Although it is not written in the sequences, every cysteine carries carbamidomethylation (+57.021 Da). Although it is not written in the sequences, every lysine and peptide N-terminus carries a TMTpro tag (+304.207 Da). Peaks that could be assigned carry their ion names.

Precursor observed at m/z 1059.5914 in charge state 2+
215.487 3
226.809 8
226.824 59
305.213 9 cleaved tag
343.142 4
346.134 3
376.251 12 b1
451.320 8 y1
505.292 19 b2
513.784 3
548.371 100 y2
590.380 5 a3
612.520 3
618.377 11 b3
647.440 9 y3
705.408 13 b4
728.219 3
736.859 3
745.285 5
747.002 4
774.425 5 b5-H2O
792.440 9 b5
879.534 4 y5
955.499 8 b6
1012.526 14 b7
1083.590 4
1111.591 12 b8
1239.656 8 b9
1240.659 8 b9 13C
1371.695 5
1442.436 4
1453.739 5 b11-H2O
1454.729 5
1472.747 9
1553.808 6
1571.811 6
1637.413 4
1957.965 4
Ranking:
1. AEISSYGVQMTVPK, probability 0.99
Mods: only the fixed ones
Chemical formula: C82[13C]14H158N18[15N]4O28S
Precursor error: -0.2 ppm
Matched intensity: 64%
Bond coverage: 12 of 13
Source protein: Putative transcriptional regulator (Bd3101, Q6MIQ0)
Location: 258-271
Protein's organism: Bdellovibrio bacteriovorus
Observed mass: 2117.168 Da
Order not fixed by the main ion series: M10-T11

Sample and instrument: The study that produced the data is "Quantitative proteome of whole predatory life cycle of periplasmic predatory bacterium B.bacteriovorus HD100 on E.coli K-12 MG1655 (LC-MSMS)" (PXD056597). The material is from Bdellovibrio bacteriovorus HD100. Sample conditions: strain: HD100 and K-12 MG1655; material: cell pellet; genotype: wild type; medium: Ca/HEPES buffer. The digestion used trypsin. Acquired on Orbitrap Fusion Lumos.